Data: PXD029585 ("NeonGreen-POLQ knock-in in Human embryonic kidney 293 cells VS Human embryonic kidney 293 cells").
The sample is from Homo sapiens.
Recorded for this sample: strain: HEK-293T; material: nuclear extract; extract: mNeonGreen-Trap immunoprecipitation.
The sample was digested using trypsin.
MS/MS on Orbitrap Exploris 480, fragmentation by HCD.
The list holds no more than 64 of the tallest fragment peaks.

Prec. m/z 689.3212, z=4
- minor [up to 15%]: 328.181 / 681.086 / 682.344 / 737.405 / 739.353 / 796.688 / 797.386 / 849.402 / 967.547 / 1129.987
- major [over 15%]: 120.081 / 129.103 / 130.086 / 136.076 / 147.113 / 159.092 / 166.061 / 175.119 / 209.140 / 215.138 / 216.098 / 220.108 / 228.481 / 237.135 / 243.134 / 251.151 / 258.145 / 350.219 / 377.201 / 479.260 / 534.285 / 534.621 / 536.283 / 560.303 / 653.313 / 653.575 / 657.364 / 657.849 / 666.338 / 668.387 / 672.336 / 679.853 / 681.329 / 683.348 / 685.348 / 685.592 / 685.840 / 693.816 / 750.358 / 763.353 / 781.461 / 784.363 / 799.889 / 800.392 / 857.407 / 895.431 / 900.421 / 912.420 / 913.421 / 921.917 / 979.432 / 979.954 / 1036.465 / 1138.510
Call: VHLEGFNDEDVISRQDHEQETEK - 0.99
Modifications: none
Elemental formula: C115H176N34O45
Calculated monoisotopic mass: 2753.2529 Da
Error: +1.0 ppm
Explained intensity: 54%
Cleavages seen: 15 of 22
Source protein: Afadin- and alpha-actinin-binding protein (SSX2IP, Q9Y2D8)
Organism: Homo sapiens
Observed mass: 2753.256 Da
Fragment annotation:
147.113: y1
377.201: y3
763.353: y6
900.421: y7
693.816: y11 2+
750.358: y12 2+
799.889: y13 2+
857.407: y14 2+
921.917: y15 2+
979.432: y16 2+
1036.465: y17 2+
1138.510: y19 2+
237.135: b2
350.219: b3
479.260: b4
536.283: b5
683.348: b6
797.386: b7
912.420: b8
129.103: y1-H2O
130.086: y1-NH3
258.145: y2-H2O
913.421: y15-NH3 2+
1129.987: y19-NH3 2+
209.140: a2
215.138: internal-LE-CO
243.134: internal-LE
251.151: internal-HL
120.081: imm(F)
800.392: y13 2+ iso1